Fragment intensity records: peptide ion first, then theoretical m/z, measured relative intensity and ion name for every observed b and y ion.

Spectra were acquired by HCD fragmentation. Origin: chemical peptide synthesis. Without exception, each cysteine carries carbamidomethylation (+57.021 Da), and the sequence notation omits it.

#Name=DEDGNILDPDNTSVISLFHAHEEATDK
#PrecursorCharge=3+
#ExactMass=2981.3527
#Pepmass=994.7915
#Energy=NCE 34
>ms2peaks
(147.113 m/z, 9) (y1+)
(245.077 m/z, 37) (b2+)
(262.140 m/z, 11) (y2+)
(360.104 m/z, 15) (b3+)
(363.187 m/z, 15) (y3+)
(417.125 m/z, 10) (b4+)
(434.225 m/z, 19) (y4+)
(531.168 m/z, 40) (b5+)
(563.267 m/z, 13) (y5+)
(644.252 m/z, 43) (b6+)
(649.312 m/z, 4) (y11++)
(692.310 m/z, 16) (y6+)
(692.828 m/z, 5) (y12++)
(757.336 m/z, 3) (b7+)
(829.369 m/z, 33) (y7+)
(892.944 m/z, 6) (y16++)
(900.406 m/z, 32) (y8+)
(949.966 m/z, 17) (y17++)
(1007.479 m/z, 8) (y18++)
(1037.465 m/z, 34) (y9+)
(1056.006 m/z, 100) (y19++)
(1113.519 m/z, 21) (y20++)
(1170.061 m/z, 13) (y21++)
(1184.533 m/z, 46) (y10+)
(1226.603 m/z, 6) (y22++)
(1297.617 m/z, 15) (y11+)
(1384.649 m/z, 63) (y12+)
(1497.733 m/z, 40) (y13+)
(1596.802 m/z, 13) (y14+)
(1683.834 m/z, 12) (y15+)
(1784.881 m/z, 4) (y16+)

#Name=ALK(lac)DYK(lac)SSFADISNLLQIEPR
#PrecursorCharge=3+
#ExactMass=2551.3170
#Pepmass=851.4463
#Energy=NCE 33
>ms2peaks
(175.119 m/z, 64) (y1+)
(185.128 m/z, 100) (b2+)
(272.172 m/z, 42) (y2+)
(385.245 m/z, 24) (b3+)
(401.214 m/z, 16) (y3+)
(432.229 m/z, 6) (b6++)
(500.271 m/z, 4) (b4+)
(514.298 m/z, 11) (y4+)
(642.357 m/z, 32) (y5+)
(663.335 m/z, 9) (b5+)
(742.369 m/z, 14) (b12++)
(755.441 m/z, 42) (y6+)
(863.451 m/z, 11) (b6+)
(950.483 m/z, 6) (b7+)
(982.568 m/z, 19) (y8+)
(1037.515 m/z, 6) (b8+)
(1069.600 m/z, 27) (y9+)
(1076.562 m/z, 20) (b18++)
(1182.684 m/z, 6) (y10+)
(1184.605 m/z, 30) (y19++)
(1189.610 m/z, 14) (b20++)
(1297.711 m/z, 12) (y11+)
(1370.647 m/z, 4) (b11+)

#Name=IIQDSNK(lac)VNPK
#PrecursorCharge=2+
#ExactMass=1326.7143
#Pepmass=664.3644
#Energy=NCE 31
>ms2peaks
(147.113 m/z, 76) (y1+)
(227.175 m/z, 71) (b2+)
(244.166 m/z, 76) (y2+)
(355.234 m/z, 15) (b3+)
(358.208 m/z, 100) (y3+)
(436.230 m/z, 3) (b7++)
(457.277 m/z, 25) (y4+)
(470.261 m/z, 8) (b4+)
(542.785 m/z, 70) (b9++)
(551.280 m/z, 7) (y9++)
(557.293 m/z, 1) (b5+)
(657.393 m/z, 16) (y5+)
(671.336 m/z, 2) (b6+)
(858.468 m/z, 26) (y7+)
(871.452 m/z, 9) (b7+)
(970.520 m/z, 10) (b8+)
(973.495 m/z, 48) (y8+)
(1101.553 m/z, 23) (y9+)

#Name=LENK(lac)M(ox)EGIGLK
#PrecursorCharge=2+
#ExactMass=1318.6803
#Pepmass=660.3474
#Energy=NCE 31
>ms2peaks
(147.113 m/z, 86) (y1+)
(243.134 m/z, 87) (b2+)
(244.166 m/z, 3) (y5++)
(260.197 m/z, 18) (y2+)
(317.218 m/z, 100) (y3+)
(357.177 m/z, 21) (b3+)
(382.205 m/z, 1) (y7++)
(430.302 m/z, 18) (y4+)
(445.700 m/z, 2) (b7++)
(482.263 m/z, 26) (y8++)
(487.324 m/z, 49) (y5+)
(502.242 m/z, 1) (b8++)
(539.284 m/z, 37) (y9++)
(557.293 m/z, 21) (b4+)
(587.295 m/z, 1) (b10++)
(603.805 m/z, 6) (y10++)
(616.366 m/z, 55) (y6+)
(704.328 m/z, 5) (b5+)
(763.402 m/z, 60) (y7+)
(833.371 m/z, 3) (b6+)
(890.392 m/z, 11) (b7+)
(963.518 m/z, 31) (y8+)
(1003.477 m/z, 3) (b8+)
(1077.561 m/z, 64) (y9+)
(1206.604 m/z, 13) (y10+)

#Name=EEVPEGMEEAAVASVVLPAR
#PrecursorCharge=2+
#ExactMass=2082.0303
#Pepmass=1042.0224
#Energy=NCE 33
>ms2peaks
(175.119 m/z, 87) (y1+)
(246.156 m/z, 6) (y2+)
(259.092 m/z, 100) (b2+)
(343.209 m/z, 76) (y3+)
(456.293 m/z, 17) (y4+)
(555.361 m/z, 11) (y5+)
(741.462 m/z, 11) (y7+)
(750.398 m/z, 16) (y15++)
(812.499 m/z, 49) (y8+)
(911.567 m/z, 26) (y9+)
(982.604 m/z, 20) (y10+)
(1053.641 m/z, 17) (y11+)
(1182.684 m/z, 22) (y12+)
(1311.727 m/z, 13) (y13+)

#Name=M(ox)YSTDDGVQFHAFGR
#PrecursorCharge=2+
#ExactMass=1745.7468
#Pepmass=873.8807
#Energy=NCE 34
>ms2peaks
(175.119 m/z, 77) (y1+)
(232.140 m/z, 43) (y2+)
(311.106 m/z, 85) (b2+)
(379.209 m/z, 52) (y3+)
(398.138 m/z, 30) (b3+)
(450.246 m/z, 88) (y4+)
(509.764 m/z, 9) (y9++)
(587.305 m/z, 73) (y5+)
(718.831 m/z, 13) (y13++)
(734.373 m/z, 71) (y6+)
(862.432 m/z, 92) (y7+)
(961.500 m/z, 11) (y8+)
(1018.522 m/z, 100) (y9+)
(1133.549 m/z, 40) (y10+)
(1349.623 m/z, 58) (y12+)
(1436.655 m/z, 75) (y13+)
(1599.719 m/z, 11) (y14+)

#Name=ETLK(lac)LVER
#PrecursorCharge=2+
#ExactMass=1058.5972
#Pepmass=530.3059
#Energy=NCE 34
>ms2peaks
(175.119 m/z, 28) (y1+)
(231.098 m/z, 7) (b2+)
(304.162 m/z, 22) (y2+)
(344.182 m/z, 2) (b3+)
(358.719 m/z, 7) (y5++)
(403.230 m/z, 44) (y3+)
(415.261 m/z, 8) (y6++)
(443.250 m/z, 1) (b7++)
(516.314 m/z, 100) (y4+)
(544.298 m/z, 1) (b4+)
(716.430 m/z, 67) (y5+)
(829.514 m/z, 34) (y6+)
(930.562 m/z, 3) (y7+)

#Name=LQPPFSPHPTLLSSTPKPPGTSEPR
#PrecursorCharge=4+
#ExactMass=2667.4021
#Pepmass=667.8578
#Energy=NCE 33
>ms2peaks
(175.119 m/z, 13) (y1+)
(242.150 m/z, 49) (b2+)
(272.172 m/z, 62) (y2+)
(372.188 m/z, 11) (y7++)
(401.214 m/z, 2) (y3+)
(420.714 m/z, 91) (y8++)
(484.762 m/z, 1) (y9++)
(533.288 m/z, 8) (y10++)
(583.812 m/z, 6) (y11++)
(588.988 m/z, 5) (y17+++)
(608.330 m/z, 5) (b11++)
(627.328 m/z, 5) (y12++)
(634.674 m/z, 3) (y18+++)
(646.315 m/z, 7) (y6+)
(667.025 m/z, 4) (y19+++)
(670.844 m/z, 14) (y13++)
(696.036 m/z, 4) (y20+++)
(727.386 m/z, 10) (y14++)
(743.368 m/z, 35) (y7+)
(745.059 m/z, 3) (y21+++)
(777.409 m/z, 28) (y22+++)
(783.928 m/z, 9) (y15++)
(809.760 m/z, 86) (y23+++)
(834.452 m/z, 7) (y16++)
(840.421 m/z, 100) (y8+)
(882.978 m/z, 27) (y17++)
(951.508 m/z, 3) (y18++)
(968.516 m/z, 7) (y9+)
(1000.034 m/z, 15) (y19++)
(1001.520 m/z, 2) (b9+)
(1043.550 m/z, 5) (y20++)
(1065.569 m/z, 35) (y10+)
(1117.084 m/z, 5) (y21++)
(1165.611 m/z, 6) (y22++)
(1166.616 m/z, 7) (y11+)
(1247.652 m/z, 3) (b24++)
(1253.648 m/z, 4) (y12+)
(1340.680 m/z, 4) (y13+)
(1453.765 m/z, 2) (y14+)
(1764.949 m/z, 2) (y17+)

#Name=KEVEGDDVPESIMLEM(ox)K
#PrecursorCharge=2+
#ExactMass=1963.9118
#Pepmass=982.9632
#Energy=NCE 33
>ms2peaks
(357.213 m/z, 37) (b3+)
(536.275 m/z, 66) (y4+)
(658.304 m/z, 47) (b6+)
(667.315 m/z, 38) (y5+)
(872.400 m/z, 69) (b8+)
(1093.527 m/z, 100) (y9+)
(1298.611 m/z, 58) (b12+)

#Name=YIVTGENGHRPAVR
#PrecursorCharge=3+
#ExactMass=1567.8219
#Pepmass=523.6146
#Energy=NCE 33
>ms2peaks
(175.119 m/z, 12) (y1+)
(277.155 m/z, 15) (b2+)
(368.222 m/z, 1) (y6++)
(376.223 m/z, 1) (b3+)
(396.733 m/z, 3) (y7++)
(442.277 m/z, 6) (y4+)
(453.754 m/z, 8) (y8++)
(477.271 m/z, 1) (b4+)
(518.276 m/z, 2) (y9++)
(546.786 m/z, 16) (y10++)
(597.310 m/z, 45) (y11++)
(646.845 m/z, 100) (y12++)
(703.387 m/z, 9) (y13++)
(834.399 m/z, 5) (b8+)

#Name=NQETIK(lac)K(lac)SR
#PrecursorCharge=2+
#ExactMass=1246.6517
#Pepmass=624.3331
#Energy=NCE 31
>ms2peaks
(175.119 m/z, 30) (y1+)
(243.109 m/z, 62) (b2+)
(262.151 m/z, 32) (y2+)
(331.695 m/z, 2) (y4++)
(372.151 m/z, 19) (b3+)
(388.237 m/z, 2) (y5++)
(438.761 m/z, 3) (y6++)
(462.267 m/z, 40) (y3+)
(473.199 m/z, 6) (b4+)
(503.282 m/z, 1) (y7++)
(567.312 m/z, 1) (y8++)
(586.283 m/z, 3) (b5+)
(662.383 m/z, 64) (y4+)
(775.467 m/z, 39) (y5+)
(786.399 m/z, 2) (b6+)
(876.515 m/z, 72) (y6+)
(1005.557 m/z, 100) (y7+)

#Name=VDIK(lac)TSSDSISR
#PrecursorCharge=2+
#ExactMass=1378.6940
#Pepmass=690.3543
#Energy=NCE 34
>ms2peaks
(175.119 m/z, 11) (y1+)
(215.103 m/z, 11) (b2+)
(262.151 m/z, 5) (y2+)
(328.187 m/z, 3) (b3+)
(375.235 m/z, 1) (y3+)
(462.267 m/z, 18) (y4+)
(526.765 m/z, 6) (y9++)
(528.303 m/z, 2) (b4+)
(577.294 m/z, 5) (y5+)
(583.307 m/z, 2) (y10++)
(629.350 m/z, 1) (b5+)
(640.820 m/z, 3) (y11++)
(664.326 m/z, 10) (y6+)
(751.358 m/z, 41) (y7+)
(852.406 m/z, 100) (y8+)
(1052.522 m/z, 45) (y9+)
(1165.606 m/z, 9) (y10+)
(1280.633 m/z, 5) (y11+)

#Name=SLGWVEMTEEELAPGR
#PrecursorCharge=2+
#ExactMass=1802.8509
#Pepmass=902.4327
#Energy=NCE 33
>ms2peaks
(175.119 m/z, 39) (y1+)
(201.123 m/z, 36) (b2+)
(258.145 m/z, 20) (b3+)
(329.193 m/z, 77) (y3+)
(400.230 m/z, 28) (y4+)
(444.224 m/z, 21) (b4+)
(513.314 m/z, 15) (y5+)
(543.293 m/z, 8) (b5+)
(642.357 m/z, 14) (y6+)
(771.400 m/z, 17) (y7+)
(900.442 m/z, 27) (y8+)
(1001.490 m/z, 42) (y9+)
(1132.530 m/z, 47) (y10+)
(1261.573 m/z, 100) (y11+)
(1360.641 m/z, 65) (y12+)
(1404.635 m/z, 5) (b12+)
(1603.742 m/z, 6) (y14+)

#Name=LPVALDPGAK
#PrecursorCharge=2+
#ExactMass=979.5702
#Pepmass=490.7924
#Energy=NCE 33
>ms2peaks
(147.113 m/z, 6) (y1+)
(211.144 m/z, 13) (b2+)
(218.150 m/z, 3) (y2+)
(244.129 m/z, 3) (y5++)
(275.171 m/z, 4) (y3+)
(310.213 m/z, 3) (b3+)
(372.224 m/z, 100) (y4+)
(381.250 m/z, 6) (b4+)
(434.250 m/z, 14) (y9++)
(487.251 m/z, 4) (y5+)
(494.334 m/z, 1) (b5+)
(600.335 m/z, 7) (y6+)
(609.361 m/z, 4) (b6+)
(671.372 m/z, 35) (y7+)
(770.441 m/z, 23) (y8+)
(867.493 m/z, 6) (y9+)